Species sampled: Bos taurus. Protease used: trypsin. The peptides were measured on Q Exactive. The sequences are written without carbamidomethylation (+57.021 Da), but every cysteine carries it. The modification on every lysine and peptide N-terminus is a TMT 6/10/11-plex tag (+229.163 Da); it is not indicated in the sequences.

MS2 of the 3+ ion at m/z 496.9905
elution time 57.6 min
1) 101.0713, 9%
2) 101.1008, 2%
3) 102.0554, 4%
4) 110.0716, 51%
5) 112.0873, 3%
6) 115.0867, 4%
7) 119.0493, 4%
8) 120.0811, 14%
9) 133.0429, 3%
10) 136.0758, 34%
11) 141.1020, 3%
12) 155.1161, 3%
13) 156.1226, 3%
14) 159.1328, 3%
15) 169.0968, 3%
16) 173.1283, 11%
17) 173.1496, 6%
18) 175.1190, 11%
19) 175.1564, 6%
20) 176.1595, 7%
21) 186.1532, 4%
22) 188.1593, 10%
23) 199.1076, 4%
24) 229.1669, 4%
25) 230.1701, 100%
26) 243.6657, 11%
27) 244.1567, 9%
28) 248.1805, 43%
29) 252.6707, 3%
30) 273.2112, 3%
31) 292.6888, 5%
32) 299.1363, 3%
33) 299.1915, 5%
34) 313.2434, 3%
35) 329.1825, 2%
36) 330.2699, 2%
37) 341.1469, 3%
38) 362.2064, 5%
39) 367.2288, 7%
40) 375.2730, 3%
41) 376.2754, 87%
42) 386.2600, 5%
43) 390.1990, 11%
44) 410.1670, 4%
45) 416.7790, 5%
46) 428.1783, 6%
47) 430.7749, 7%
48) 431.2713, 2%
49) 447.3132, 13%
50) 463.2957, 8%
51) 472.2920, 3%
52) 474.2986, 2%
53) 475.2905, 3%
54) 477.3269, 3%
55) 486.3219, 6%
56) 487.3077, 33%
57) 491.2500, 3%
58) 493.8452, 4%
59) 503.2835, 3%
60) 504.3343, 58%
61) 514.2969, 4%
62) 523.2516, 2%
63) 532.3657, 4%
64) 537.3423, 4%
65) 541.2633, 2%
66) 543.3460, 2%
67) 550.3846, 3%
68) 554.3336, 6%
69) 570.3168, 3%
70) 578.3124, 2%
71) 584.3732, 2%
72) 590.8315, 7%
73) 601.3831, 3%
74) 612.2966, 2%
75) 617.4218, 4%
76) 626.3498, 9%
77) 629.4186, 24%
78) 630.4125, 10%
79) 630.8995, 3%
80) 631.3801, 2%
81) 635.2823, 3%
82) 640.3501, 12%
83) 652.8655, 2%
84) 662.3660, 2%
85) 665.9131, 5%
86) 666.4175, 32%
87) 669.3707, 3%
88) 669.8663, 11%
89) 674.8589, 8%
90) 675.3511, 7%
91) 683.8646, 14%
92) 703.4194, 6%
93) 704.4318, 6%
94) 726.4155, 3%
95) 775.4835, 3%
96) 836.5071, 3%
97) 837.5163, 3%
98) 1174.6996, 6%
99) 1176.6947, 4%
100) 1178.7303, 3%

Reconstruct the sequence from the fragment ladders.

The precursor's neutral mass is 1487.950 Da, given m/z 496.9905 and charge 3+.

y ladder, read from the C-terminal end, beginning with water plus a proton (19.018):
y1 376.2754: +357.2576 = K(+229.16)
y ion 532.3657: +156.0903 = tentatively R, or G + V, order unknown
y ion 629.4186: +97.0529 = P
Spacing between the final y ion and MH+: 859.54 = a gap of unknown composition

b ions read from the N-terminal end; the starting point is a proton (1.007):
b1 390.1990: +389.1917 = C(+57.02) with the terminal +229.16
b2 503.2835: +113.0845 = L/I

Given the precursor mass, the b ion at 503.2835 and the y ion at 629.4186 break bonds that are 357.26 apart: K(+229.16)

What the steps support is CLKP[156.0903]K; they leave the rest open. Any L could be I.

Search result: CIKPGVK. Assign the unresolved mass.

156.0903: GV, 156.090 by calculation
Whole peptide: calculated 1487.947 Da, measured 1487.950.

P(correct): 0.95
Fragment ions: 133.0429 (immonium C(cam)) | 230.1701 (tag ion) | 362.2064 (a1) | 376.2754 (y1) | 390.1990 (b1) | 430.7749 (b3²⁺) | 475.2905 (a2) | 493.8452 (y5²⁺) | 503.2835 (b2) | 532.3657 (y3) | 550.3846 (y6²⁺) | 629.4186 (y4)